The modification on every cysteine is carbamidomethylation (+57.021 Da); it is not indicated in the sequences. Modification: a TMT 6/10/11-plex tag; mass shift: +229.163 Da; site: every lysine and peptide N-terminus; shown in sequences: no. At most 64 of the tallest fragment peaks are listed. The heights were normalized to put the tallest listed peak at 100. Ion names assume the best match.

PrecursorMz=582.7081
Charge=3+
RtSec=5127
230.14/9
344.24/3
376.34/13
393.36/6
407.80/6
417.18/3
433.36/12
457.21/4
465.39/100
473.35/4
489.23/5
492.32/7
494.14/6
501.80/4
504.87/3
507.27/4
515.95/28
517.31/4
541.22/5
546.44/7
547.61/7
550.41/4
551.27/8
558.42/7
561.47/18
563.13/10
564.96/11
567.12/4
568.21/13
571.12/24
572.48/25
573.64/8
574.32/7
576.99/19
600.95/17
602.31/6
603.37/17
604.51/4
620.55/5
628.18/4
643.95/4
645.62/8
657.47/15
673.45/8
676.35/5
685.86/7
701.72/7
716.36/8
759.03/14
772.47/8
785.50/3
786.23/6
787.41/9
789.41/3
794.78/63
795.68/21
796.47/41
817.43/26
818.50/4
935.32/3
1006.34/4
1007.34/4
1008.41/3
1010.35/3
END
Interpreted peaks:
- 376.34: y1 +K
- 433.36: y2 +G
- 546.44: y3 +I
- 603.37: y4 +G
- 716.36: y5 +L
- 817.43: y6 +T
- 645.62: y8(2+) +KD
- 344.24: b1 +N
- 457.21: b2 +L
- 465.39: b4(2+) +KD
- 515.95: b5(2+) +T
- 572.48: b6(2+) +L
- 600.95: b7(2+) +G
- 657.47: b8(2+) +I
- 796.47: b3-H2O
- 576.99: parent-H2O(3+)
- 604.51: y4 13C
- 818.50: y6 13C
Top candidate: NLKDTLGIGK
Confidence in the match: tentative, 50%
Other contenders: NLKDTLGLGK, tentative, 50%
The sequence fits with Ile and with Leu.
Precursor neutral mass: 1745.102 Da

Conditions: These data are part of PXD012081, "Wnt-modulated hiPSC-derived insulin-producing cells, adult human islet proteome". The sample was sourced from Homo sapiens. Sample details: run type: fraction series; material: hiPSC-derived pancreatic endocrine cells and adult pancreatic islets (mixed in TMT pool); extract: basic pH reversed-phase peptide fraction. Enzymatic digestion was performed using trypsin. The instrument in this experiment was Orbitrap Fusion; ions were fragmented by CID. The fragment scans are low resolution (about ±0.5 m/z).